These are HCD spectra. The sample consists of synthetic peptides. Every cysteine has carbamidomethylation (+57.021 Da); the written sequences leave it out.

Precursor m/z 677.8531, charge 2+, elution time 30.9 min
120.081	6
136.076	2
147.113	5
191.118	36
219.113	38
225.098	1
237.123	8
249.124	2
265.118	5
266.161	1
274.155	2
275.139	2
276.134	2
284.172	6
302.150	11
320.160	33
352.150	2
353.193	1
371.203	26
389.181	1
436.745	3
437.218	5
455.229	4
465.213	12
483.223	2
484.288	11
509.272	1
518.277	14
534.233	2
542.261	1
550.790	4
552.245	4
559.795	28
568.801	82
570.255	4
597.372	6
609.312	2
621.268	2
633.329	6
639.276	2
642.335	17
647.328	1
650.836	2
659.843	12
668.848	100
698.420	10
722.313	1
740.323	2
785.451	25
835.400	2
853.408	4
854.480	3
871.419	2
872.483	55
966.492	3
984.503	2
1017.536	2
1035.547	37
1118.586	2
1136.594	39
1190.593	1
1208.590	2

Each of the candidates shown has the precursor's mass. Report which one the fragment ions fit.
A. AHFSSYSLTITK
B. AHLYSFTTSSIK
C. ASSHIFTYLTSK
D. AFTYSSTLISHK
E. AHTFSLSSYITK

Candidate D: AFTYSSTLISHK. Matched b and y ions by option: 3 for A, 3 for B, 3 for C, 21 for D and 3 for E.

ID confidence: firm, 99%
Ion assignments: 120.081 [imm. F]; 136.076 [imm. Y]; 147.113 [y(1)]; 191.118 [a(2)]; 219.113 [b(2)]; 225.098 [internal SH]; 237.123 [internal TY-28]; 249.124 [internal FT]; 265.118 [internal TY]; 266.161 [y(2)-18]; 284.172 [y(2)]; 302.150 [b(3)-18]; 320.160 [b(3)]; 352.150 [internal TYS]; 353.193 [y(3)-18]; 371.203 [y(3)]; 436.745 [y(8)(2+)]; 455.229 [a(4)]; 465.213 [b(4)-18]; 483.223 [b(4)]; 484.288 [y(4)]; 509.272 [y(9)-18(2+)]; 518.277 [y(9)(2+)]; 542.261 [a(5)]; 552.245 [b(5)-18]; 559.795 [y(10)-18(2+)]; 568.801 [y(10)(2+)]; 570.255 [b(5)]; 597.372 [y(5)]; 633.329 [y(11)-18(2+)]; 639.276 [b(6)-18]; 642.335 [y(11)(2+)]; 668.848 [precursor-18(2+)]; 698.420 [y(6)]; 740.323 [b(7)-18]; 785.451 [y(7)]; 853.408 [b(8)-18]; 854.480 [y(8)-18]; 871.419 [b(8)]; 872.483 [y(8)]; 966.492 [b(9)-18]; 984.503 [b(9)]; 1017.536 [y(9)-18]; 1035.547 [y(9)]; 1118.586 [y(10)-18]; 1136.594 [y(10)]; 1190.593 [b(11)-18]; 1208.590 [b(11)]